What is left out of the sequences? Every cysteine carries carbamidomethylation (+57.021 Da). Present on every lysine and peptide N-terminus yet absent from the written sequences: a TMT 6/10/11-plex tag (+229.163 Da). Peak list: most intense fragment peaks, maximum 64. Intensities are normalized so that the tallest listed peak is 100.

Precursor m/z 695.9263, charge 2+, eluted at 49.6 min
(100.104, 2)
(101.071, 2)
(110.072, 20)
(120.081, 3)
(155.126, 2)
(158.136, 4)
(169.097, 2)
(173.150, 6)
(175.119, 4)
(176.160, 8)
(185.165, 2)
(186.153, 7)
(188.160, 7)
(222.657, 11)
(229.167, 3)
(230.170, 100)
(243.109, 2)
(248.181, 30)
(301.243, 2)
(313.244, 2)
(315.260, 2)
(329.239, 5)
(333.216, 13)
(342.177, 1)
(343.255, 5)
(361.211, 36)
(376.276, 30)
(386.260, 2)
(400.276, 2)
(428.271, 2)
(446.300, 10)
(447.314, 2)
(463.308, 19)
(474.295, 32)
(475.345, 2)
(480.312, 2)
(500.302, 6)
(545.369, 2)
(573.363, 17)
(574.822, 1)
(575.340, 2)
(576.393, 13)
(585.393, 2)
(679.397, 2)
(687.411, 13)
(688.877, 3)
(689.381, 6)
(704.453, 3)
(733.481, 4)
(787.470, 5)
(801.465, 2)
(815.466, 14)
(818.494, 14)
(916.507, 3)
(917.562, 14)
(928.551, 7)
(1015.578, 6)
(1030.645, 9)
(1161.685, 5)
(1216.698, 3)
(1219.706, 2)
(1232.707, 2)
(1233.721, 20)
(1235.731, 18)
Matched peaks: 376.276 -> y1, 463.308 -> y2, 576.393 -> y3, 704.453 -> y4, 818.494 -> y5, 917.562 -> y6, 1030.645 -> y7, 361.211 -> b1, 474.295 -> b2, 573.363 -> b3, 687.411 -> b4, 815.466 -> b5, 928.551 -> b6, 1015.578 -> b7, 801.465 -> y5-NH3, 333.216 -> a1, 446.300 -> a2, 545.369 -> a3, 787.470 -> a5, 243.109 -> NQ internal, 342.177 -> VNQ internal, 101.071 -> imm(Q), 230.170 -> cleaved tag
Match: MIVNQLSK
Certainty: 0.99
Not ruled out: -
Modified residues: only the fixed ones; Elemental formula: C56[13C]8H113N13[15N]2O16S; Monoisotopic mass: 1389.8420 Da; Precursor error: -2.8 ppm; Backbone bonds with an ion: 7 of 7; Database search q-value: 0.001; Protein: Junction plakoglobin (Jup, Q02257); Location: 164-171; Peptide ends: one end was not made by the enzyme

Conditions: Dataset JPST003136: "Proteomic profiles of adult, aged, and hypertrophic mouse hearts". Sample organism: Mus musculus. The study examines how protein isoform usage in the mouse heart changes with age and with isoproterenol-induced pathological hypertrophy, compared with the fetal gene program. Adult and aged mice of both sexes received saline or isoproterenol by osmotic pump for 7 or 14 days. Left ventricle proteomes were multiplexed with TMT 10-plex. Recorded for this sample: strain: C57BL/6J; material: heart left ventricle. Proteins were cut into peptides with trypsin. Instrument = Q Exactive; fragmentation = HCD.